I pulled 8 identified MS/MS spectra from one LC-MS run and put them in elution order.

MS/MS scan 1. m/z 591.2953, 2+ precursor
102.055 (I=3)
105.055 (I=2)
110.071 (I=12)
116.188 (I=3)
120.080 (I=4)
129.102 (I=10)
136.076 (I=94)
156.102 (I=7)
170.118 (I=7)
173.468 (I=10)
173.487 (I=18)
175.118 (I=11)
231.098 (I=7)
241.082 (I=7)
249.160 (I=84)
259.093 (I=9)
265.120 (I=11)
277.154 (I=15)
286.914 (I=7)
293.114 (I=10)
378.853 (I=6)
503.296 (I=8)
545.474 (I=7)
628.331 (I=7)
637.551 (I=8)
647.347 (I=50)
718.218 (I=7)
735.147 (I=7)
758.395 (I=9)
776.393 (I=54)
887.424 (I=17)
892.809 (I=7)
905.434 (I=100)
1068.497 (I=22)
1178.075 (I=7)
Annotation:
y1	175.118
y3	503.296
y5	647.347
y6	776.393
y7	905.434
y8	1068.497
b2	277.154
y7-H2O	887.424
a2	249.160
internal-EE-CO	231.098
internal-EE-H2O	241.082
internal-EE	259.093
internal-YE-CO	265.120
internal-YE	293.114
Imm-E	102.055
Imm-Y	136.076
Matches:
* LYEEGSNK[hydroxyisobutyryl]R (probable, 90%)
Modified residues: hydroxyisobutyrylation on K8

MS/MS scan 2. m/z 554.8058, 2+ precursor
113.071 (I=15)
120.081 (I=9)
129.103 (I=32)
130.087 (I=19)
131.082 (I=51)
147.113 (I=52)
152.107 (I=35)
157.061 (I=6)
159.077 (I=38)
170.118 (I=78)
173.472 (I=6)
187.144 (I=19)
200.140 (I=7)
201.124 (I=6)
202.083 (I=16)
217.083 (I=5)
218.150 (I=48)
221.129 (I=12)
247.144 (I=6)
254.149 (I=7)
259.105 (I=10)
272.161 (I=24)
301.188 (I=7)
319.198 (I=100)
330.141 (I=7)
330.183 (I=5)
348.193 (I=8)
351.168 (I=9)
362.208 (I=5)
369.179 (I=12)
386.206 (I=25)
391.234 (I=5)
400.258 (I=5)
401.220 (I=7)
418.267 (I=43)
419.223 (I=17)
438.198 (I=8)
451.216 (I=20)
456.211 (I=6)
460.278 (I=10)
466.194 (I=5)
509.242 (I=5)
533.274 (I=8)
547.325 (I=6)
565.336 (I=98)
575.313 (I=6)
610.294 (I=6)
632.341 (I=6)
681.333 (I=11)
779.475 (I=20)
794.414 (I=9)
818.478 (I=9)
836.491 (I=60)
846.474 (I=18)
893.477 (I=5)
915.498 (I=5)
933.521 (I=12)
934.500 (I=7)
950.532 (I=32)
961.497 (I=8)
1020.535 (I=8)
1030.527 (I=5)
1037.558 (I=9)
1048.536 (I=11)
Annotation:
y1	147.113
y2	218.150
y3	319.198
y4	418.267
y5	565.336
y6	779.475
y7	836.491
y8	950.532
y9	1037.558
b2	159.077
b4	330.141
y1-H2O	129.103
y1-NH3	130.087
y2-H2O	200.140
y2-NH3	201.124
y3-H2O	301.188
y4-H2O	400.258
y5-H2O	547.325
y7-H2O	818.478
y9-NH3	1020.535
a2	131.082
internal-SN	202.083
internal-FV	247.144
internal-SNG	259.105
internal-GK[hydroxyisobutyryl]	272.161
internal-FVT-H2O	330.183
internal-FVT	348.193
internal-K[hydroxyisobutyryl]F	362.208
internal-NGK[hydroxyisobutyryl]	386.206
internal-NGK[hydroxyisobutyryl]F	533.274
Imm-F	120.081
Matches:
* ASNGK[hydroxyisobutyryl]FVTAK (probable, 90%)
Modified residues: hydroxyisobutyrylation on K5

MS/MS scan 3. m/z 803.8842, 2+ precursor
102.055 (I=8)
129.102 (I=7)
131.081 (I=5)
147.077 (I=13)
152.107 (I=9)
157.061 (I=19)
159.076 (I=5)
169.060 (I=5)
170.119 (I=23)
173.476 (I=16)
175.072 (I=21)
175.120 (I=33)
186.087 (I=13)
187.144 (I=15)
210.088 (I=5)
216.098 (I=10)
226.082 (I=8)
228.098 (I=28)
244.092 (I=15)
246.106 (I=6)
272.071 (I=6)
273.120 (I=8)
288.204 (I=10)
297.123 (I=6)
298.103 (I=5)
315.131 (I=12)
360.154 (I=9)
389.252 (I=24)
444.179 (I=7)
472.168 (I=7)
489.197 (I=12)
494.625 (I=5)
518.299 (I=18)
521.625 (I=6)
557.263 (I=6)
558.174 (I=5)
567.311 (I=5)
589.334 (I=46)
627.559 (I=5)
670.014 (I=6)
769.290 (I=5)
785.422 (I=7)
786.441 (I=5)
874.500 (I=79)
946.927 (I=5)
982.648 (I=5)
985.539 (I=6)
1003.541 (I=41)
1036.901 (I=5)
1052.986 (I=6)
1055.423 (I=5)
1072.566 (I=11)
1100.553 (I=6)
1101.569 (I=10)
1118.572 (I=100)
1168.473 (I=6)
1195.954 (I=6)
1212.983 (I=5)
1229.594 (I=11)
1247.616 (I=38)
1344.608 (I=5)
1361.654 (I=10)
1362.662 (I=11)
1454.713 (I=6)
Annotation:
y1	175.120
y2	288.204
y3	389.252
y4	518.299
y5	589.334
y7	874.500
y8	1003.541
y9	1118.572
y10	1247.616
y11	1361.654
b2	175.072
b3	246.106
b4	360.154
b5	489.197
y6-NH3	786.441
y8-H2O	985.539
y9-H2O	1100.553
y10-H2O	1229.594
b2-H2O	157.061
b3-H2O	228.098
b5-NH3	472.168
a2	147.077
internal-SA-CO	131.081
internal-SA	159.076
internal-AN	186.087
internal-NE-CO	216.098
internal-NE-H2O	226.082
internal-NE	244.092
internal-SAN	273.120
internal-ANE-H2O	297.123
internal-ANE	315.131
Imm-E	102.055
y11 13C	1362.662
Matches:
* SSANEDEAK[hydroxyisobutyryl]AETIR (probable, 90%)
Modified residues: hydroxyisobutyrylation on K9

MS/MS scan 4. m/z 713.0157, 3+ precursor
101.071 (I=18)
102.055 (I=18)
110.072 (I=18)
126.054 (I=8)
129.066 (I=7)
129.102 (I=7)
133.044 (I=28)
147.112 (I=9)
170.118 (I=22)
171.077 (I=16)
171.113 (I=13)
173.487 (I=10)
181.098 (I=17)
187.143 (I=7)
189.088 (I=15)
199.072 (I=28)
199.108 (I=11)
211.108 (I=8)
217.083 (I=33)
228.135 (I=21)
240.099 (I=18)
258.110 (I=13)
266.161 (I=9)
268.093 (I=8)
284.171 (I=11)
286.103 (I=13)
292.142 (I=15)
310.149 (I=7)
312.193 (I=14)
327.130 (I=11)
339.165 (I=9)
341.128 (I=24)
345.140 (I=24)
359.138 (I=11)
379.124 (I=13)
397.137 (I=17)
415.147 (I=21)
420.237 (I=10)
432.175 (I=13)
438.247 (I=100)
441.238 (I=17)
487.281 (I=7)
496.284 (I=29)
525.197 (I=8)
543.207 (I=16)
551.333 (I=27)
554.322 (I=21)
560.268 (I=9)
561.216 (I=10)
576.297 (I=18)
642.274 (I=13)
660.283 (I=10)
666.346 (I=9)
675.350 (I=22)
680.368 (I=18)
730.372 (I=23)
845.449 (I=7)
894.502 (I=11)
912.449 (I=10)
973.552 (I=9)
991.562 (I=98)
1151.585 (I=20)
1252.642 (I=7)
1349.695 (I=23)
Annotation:
y1	147.112
y2	284.171
y4	438.247
y5	551.333
y6	680.368
y7	894.502
y8	991.562
y8(2+)	496.284
y9	1151.585
y9(2+)	576.297
y10	1252.642
y11	1349.695
y11(2+)	675.350
b2	217.083
b5	561.216
b6	660.283
y1-H2O	129.102
y2-H2O	266.161
y4-H2O	420.237
y8-H2O	973.552
y8-H2O(2+)	487.281
y11-H2O(2+)	666.346
y12-H2O(2+)	730.372
b2-H2O	199.072
b3-H2O	286.103
b4-H2O	415.147
b5-H2O	543.207
b6-H2O	642.274
a1	102.055
a2	189.088
internal-PT-CO	171.113
internal-PT-H2O	181.098
internal-PT	199.108
internal-QV	228.135
internal-EQ-H2O	240.099
internal-EQ	258.110
internal-PGH	292.142
internal-PK[hydroxyisobutyryl]	312.193
internal-SEQ-H2O	327.130
internal-PTC[Carbamidomethyl]-H2O	341.128
internal-SEQ	345.140
internal-PTC[Carbamidomethyl]	359.138
internal-SSEQ	432.175
internal-PK[hydroxyisobutyryl]E	441.238
internal-PK[hydroxyisobutyryl]EL	554.322
Imm-Q	101.071
Imm-H	110.072
Imm-C(cam)	133.044
Matches:
* ESSEQVQPTC[Carbamidomethyl]PK[hydroxyisobutyryl]ELPGHK (probable, 90%)
Modified residues: carbamidomethylation on C10 and hydroxyisobutyrylation on K12

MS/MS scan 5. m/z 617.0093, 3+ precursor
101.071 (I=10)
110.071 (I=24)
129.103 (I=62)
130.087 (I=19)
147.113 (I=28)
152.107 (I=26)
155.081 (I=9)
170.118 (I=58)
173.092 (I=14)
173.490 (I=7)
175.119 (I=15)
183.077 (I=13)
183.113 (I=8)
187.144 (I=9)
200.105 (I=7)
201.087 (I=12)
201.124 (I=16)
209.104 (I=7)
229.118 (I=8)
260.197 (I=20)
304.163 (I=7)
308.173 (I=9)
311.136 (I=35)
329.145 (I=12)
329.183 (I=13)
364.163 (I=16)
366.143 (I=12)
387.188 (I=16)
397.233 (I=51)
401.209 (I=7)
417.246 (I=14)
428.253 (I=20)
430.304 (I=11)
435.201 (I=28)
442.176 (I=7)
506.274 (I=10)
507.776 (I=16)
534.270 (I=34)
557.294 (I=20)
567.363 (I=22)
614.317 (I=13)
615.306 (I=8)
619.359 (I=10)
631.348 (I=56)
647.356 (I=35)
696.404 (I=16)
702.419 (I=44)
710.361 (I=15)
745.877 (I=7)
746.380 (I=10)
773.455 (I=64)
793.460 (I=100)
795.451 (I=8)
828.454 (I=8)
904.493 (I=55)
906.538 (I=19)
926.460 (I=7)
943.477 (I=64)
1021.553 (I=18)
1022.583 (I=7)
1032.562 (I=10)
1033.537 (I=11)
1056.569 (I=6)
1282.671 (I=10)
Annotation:
y1	147.113
y2	260.197
y4	430.304
y5	567.363
y6	696.404
y7	793.460
y7(2+)	397.233
y8	906.538
y9	1021.553
b3	329.183
b4	428.253
b5	557.294
b6	614.317
b7	828.454
b8	943.477
b9	1056.569
b11	1282.671
b12(2+)	710.361
b13(2+)	745.877
y1-H2O	129.103
y1-NH3	130.087
b2-NH3	183.113
b8-NH3	926.460
internal-HAV	308.173
internal-PEH	364.163
internal-GK[hydroxyisobutyryl]D	387.188
internal-PEHA	435.201
internal-PEHAV	534.270
internal-PEHAVL	647.356
Imm-H	110.071
b13(2+) 13C	746.380
Matches:
* KAEVEGK[hydroxyisobutyryl]DLPEHAVLK (probable, 90%)
Modified residues: hydroxyisobutyrylation on K7

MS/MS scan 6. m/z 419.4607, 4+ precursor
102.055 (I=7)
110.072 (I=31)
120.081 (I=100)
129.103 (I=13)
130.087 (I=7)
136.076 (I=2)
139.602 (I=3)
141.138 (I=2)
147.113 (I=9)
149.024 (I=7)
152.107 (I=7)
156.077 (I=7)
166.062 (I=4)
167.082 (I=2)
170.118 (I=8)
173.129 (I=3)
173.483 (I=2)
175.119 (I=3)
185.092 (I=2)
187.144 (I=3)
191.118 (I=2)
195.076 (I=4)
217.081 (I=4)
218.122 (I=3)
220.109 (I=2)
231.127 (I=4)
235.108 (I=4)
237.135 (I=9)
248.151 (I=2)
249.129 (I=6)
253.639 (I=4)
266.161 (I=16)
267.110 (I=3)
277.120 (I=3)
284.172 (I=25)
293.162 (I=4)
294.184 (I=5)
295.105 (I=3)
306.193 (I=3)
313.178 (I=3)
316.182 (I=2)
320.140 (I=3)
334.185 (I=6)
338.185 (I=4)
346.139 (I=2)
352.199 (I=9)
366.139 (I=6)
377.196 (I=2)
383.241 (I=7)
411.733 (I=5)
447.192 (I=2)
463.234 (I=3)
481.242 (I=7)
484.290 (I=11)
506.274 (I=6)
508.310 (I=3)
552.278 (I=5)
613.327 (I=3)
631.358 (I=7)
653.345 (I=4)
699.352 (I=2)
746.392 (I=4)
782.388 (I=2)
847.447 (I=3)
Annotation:
y1	147.113
y2	284.172
y3	383.241
y4	484.290
y5	631.358
y5(2+)	316.182
y6	746.392
b2	352.199
b3	481.242
b4	552.278
b5	699.352
y1-H2O	129.103
y1-NH3	130.087
y2-H2O	266.161
b2-H2O	334.185
b3-H2O	463.234
a1	187.144
internal-TD	217.081
internal-VH	237.135
internal-HE	267.110
internal-FE	277.120
internal-TVH	338.185
Imm-E	102.055
Imm-H	110.072
Imm-F	120.081
Matches:
* K[hydroxyisobutyryl]HEAFETDFTVHK (probable, 90%)
Modified residues: hydroxyisobutyrylation on K1

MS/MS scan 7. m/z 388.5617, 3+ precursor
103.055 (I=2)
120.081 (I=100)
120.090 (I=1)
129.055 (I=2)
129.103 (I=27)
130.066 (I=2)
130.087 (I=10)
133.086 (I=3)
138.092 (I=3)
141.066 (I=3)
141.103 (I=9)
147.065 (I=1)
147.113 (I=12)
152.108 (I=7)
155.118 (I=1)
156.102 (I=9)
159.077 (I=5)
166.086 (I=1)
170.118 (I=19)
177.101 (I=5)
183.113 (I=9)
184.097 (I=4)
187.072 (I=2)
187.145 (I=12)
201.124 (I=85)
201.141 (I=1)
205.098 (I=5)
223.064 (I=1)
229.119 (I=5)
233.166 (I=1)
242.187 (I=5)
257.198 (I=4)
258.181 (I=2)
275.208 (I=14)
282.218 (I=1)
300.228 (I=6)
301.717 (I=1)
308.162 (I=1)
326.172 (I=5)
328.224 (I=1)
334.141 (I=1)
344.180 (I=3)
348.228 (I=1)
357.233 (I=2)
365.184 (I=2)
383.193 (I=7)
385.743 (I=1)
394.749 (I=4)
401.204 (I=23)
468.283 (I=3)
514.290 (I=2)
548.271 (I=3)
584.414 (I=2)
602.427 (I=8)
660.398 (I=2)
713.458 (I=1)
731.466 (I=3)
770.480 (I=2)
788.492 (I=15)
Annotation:
y1	147.113
y2	275.208
y4	602.427
y4(2+)	301.717
y5	731.466
y6	788.492
y6(2+)	394.749
y7(2+)	468.283
b2	229.119
y1-H2O	129.103
y1-NH3	130.087
y2-H2O	257.198
y2-NH3	258.181
y4-H2O	584.414
y5-H2O	713.458
y5-H2O(2+)	357.233
y6-H2O	770.480
y6-H2O(2+)	385.743
a2	201.124
internal-GE-CO	159.077
internal-FG-CO	177.101
internal-GE	187.072
internal-FG	205.098
internal-IK	242.187
internal-K[hydroxyisobutyryl]I-CO	300.228
internal-EK[hydroxyisobutyryl]-H2O	326.172
internal-K[hydroxyisobutyryl]I	328.224
internal-FGE	334.141
internal-EK[hydroxyisobutyryl]	344.180
internal-GEK[hydroxyisobutyryl]-H2O	383.193
internal-GEK[hydroxyisobutyryl]	401.204
internal-GEK[hydroxyisobutyryl]I	514.290
internal-FGEK[hydroxyisobutyryl]	548.271
Imm-F	120.081
Matches:
* DLFGEK[hydroxyisobutyryl]IKK (probable, 90%)
Modified residues: hydroxyisobutyrylation on K6

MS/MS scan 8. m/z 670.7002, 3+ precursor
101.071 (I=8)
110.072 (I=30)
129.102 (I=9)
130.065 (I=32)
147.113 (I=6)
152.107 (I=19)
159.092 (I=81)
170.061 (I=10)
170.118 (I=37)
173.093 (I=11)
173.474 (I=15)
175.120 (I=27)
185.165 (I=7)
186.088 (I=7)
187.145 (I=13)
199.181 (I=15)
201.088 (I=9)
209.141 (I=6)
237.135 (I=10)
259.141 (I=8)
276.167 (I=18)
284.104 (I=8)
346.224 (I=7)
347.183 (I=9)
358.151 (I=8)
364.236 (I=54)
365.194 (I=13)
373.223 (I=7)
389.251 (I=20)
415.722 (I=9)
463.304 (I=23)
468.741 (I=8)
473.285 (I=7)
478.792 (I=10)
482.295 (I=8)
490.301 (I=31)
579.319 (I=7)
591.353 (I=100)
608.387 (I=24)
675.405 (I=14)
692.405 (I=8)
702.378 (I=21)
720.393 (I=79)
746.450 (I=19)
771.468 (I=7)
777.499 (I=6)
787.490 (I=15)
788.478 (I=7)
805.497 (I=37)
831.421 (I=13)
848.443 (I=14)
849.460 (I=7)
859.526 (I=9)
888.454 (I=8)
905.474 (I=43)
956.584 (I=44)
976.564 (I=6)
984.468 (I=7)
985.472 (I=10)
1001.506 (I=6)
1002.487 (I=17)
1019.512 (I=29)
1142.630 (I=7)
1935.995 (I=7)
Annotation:
y1	175.120
y2	276.167
y3	389.251
y4	490.301
y6	720.393
y7	848.443
y8	905.474
y9	1019.512
b3	364.236
b4	463.304
b6	805.497
y2-NH3	259.141
y6-H2O	702.378
y7-NH3	831.421
y7-H2O(2+)	415.722
y8-NH3	888.454
y9-H2O	1001.506
y9-NH3	1002.487
b3-H2O	346.224
b6-H2O	787.490
b6-NH3	788.478
a2	199.181
a6	777.499
internal-GQ	186.088
internal-HV-CO	209.141
internal-HV	237.135
internal-WNG	358.151
internal-HVQ	365.194
Imm-Q	101.071
Imm-H	110.072
Imm-W	159.092
Matches:
* LIHVQK[hydroxyisobutyryl]WNGQETTLTR (probable, 90%)
Modified residues: hydroxyisobutyrylation on K6

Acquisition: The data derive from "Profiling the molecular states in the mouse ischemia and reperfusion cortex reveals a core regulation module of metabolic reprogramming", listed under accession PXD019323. Origin (species): Mus musculus. Enzyme: trypsin. Spectra were recorded on Q Exactive Plus using HCD fragmentation.